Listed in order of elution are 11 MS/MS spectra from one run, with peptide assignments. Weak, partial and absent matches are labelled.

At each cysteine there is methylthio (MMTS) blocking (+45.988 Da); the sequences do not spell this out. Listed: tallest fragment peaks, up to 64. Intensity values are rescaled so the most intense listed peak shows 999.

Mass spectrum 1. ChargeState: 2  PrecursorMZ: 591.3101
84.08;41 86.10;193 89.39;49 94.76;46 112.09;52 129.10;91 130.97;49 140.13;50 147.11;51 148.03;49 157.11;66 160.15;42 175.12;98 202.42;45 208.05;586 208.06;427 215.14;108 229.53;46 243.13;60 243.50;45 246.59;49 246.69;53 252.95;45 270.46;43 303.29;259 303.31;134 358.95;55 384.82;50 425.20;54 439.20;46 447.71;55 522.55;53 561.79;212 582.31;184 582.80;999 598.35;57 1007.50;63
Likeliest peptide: no confident match

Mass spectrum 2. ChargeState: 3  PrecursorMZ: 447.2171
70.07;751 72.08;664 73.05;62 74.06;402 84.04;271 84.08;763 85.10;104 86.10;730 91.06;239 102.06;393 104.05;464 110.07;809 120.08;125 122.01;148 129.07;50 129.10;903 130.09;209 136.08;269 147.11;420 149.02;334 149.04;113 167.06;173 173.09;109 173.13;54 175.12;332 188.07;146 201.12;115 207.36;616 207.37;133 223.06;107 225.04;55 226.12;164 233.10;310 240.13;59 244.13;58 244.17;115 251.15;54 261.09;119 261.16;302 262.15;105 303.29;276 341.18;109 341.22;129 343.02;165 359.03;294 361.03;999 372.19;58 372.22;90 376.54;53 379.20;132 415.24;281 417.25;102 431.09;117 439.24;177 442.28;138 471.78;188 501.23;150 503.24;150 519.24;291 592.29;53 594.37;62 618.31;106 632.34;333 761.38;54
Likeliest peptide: EKYEATVEENK
Estimated probability: 80%
Fragment ions:
mz,ion
147.11,y_1
74.06,y_1^2+
261.16,y_2
519.24,y_4
618.31,y_5
129.10,y_1-H2O
130.09,y_1-NH3
244.13,y_2-NH3
372.19,y_3-H2O
501.23,y_4-H2O
240.13,b_2-H2O
102.06,a_1
72.08,immonium V
84.04,immonium E-H2O
84.08,immonium K-NH3
136.08,immonium Y

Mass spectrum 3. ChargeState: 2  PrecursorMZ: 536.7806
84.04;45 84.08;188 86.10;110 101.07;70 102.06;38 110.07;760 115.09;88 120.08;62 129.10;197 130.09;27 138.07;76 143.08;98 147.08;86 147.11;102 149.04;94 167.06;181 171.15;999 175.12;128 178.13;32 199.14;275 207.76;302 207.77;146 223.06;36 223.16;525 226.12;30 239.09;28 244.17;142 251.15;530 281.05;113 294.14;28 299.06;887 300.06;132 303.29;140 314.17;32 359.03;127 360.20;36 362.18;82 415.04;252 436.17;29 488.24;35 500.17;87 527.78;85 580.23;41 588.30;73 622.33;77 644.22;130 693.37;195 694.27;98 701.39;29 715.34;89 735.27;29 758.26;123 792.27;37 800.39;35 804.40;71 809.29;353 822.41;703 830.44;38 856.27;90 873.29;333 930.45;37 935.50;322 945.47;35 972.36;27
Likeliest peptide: no peptide assigned

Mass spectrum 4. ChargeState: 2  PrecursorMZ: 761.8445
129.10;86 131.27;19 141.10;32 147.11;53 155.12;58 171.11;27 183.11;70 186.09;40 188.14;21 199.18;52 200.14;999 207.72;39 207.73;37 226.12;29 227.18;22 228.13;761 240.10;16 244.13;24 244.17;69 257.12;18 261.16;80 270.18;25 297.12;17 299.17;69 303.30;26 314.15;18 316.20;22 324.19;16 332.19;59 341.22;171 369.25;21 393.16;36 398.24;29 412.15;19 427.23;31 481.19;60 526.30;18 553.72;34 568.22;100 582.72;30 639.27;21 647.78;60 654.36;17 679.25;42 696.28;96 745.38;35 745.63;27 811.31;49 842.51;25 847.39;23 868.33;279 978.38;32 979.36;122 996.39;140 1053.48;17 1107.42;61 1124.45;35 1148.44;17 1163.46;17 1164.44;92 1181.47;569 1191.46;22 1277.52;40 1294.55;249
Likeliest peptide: none found

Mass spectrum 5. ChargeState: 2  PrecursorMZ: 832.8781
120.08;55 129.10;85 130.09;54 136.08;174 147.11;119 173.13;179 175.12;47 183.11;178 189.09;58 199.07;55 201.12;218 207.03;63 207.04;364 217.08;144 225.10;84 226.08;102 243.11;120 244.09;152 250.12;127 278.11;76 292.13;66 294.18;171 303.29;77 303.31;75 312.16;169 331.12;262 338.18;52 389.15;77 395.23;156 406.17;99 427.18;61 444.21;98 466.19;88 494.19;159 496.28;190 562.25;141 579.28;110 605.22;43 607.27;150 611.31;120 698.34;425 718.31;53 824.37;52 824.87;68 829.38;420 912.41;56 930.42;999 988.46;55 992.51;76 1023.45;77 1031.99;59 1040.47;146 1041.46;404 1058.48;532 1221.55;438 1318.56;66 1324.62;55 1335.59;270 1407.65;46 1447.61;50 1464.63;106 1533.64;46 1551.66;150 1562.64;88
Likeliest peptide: unassigned

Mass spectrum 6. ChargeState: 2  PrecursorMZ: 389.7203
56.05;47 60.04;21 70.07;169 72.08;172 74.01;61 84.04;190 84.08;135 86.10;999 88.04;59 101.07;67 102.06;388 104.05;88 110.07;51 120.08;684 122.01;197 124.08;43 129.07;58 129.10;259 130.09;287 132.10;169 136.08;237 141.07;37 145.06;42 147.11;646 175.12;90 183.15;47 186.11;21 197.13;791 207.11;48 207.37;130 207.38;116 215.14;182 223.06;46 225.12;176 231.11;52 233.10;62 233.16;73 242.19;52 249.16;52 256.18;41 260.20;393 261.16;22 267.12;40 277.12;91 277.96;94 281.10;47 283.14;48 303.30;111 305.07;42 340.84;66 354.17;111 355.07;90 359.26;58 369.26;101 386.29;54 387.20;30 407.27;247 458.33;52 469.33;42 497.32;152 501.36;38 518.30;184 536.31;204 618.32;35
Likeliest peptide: none found

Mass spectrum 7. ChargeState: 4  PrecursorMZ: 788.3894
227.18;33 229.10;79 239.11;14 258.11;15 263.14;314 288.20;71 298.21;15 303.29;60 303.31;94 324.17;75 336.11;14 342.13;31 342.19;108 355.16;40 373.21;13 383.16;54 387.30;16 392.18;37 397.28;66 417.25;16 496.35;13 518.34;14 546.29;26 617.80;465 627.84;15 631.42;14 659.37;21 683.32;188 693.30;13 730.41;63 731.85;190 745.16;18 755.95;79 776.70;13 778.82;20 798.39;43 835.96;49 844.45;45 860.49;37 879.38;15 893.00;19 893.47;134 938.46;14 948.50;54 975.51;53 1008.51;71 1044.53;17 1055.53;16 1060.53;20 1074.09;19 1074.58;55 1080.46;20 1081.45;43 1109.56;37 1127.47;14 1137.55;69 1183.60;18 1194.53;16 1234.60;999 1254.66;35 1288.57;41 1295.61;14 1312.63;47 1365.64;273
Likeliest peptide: no confident match

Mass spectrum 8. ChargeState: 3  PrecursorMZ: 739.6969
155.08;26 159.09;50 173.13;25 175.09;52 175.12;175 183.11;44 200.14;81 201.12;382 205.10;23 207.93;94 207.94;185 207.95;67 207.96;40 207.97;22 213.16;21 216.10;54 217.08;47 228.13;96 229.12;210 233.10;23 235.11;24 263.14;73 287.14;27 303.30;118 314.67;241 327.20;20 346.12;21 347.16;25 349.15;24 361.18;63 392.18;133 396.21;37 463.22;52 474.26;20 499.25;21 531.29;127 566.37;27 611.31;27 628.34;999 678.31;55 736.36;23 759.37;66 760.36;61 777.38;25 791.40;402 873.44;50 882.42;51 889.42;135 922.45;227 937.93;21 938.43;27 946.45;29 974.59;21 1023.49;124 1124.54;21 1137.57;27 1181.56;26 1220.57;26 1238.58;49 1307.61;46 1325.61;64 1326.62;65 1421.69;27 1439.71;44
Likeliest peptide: unknown

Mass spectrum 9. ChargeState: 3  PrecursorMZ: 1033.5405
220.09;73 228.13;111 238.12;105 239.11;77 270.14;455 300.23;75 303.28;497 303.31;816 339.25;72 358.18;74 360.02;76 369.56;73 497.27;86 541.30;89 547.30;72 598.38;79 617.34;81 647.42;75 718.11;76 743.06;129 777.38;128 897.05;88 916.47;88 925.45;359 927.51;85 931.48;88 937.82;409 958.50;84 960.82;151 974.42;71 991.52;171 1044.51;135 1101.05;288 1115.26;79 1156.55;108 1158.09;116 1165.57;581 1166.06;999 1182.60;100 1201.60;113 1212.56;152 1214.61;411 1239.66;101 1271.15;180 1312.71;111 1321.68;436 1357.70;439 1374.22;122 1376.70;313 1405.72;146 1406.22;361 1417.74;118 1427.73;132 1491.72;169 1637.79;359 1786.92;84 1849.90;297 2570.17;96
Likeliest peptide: none found

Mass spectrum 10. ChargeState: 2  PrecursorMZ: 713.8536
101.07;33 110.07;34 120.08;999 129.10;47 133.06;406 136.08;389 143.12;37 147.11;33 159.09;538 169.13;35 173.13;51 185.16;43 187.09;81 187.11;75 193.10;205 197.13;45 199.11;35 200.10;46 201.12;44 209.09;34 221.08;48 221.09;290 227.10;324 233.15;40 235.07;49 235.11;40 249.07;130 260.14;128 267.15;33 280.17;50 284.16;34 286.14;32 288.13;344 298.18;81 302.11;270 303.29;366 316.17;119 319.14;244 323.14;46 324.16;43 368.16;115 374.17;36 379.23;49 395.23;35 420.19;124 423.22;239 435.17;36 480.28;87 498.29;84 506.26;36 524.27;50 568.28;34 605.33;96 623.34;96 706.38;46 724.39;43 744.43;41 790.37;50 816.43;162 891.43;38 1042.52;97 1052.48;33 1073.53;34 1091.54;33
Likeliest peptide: no reliable match

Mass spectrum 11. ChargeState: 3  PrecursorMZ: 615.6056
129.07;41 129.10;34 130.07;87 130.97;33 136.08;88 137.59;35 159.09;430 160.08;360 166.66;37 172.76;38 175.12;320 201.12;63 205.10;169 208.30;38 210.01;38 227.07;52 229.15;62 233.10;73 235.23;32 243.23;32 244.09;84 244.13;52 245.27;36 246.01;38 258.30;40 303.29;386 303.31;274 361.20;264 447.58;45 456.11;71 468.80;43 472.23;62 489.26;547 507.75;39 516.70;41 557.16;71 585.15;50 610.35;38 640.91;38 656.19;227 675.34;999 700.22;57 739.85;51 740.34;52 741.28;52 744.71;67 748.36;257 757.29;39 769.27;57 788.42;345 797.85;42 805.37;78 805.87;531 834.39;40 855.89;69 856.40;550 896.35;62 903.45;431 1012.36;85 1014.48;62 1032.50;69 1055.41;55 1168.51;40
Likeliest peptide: no confident match

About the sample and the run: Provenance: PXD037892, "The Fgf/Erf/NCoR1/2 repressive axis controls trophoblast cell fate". This sample is of Mus musculus origin. Experimental condition: strain: TSGFP trophoblast stem cell line; material: trophoblast stem cells; genotype: Tbl1x-3xFlag overexpression; treatment: PD0325901; dose: 3 µM; extract: anti-FLAG co-immunoprecipitation of nuclear extract, on-bead digest; method: Q Exactive HF. Cleavage enzyme: trypsin. The method of fragmentation was HCD.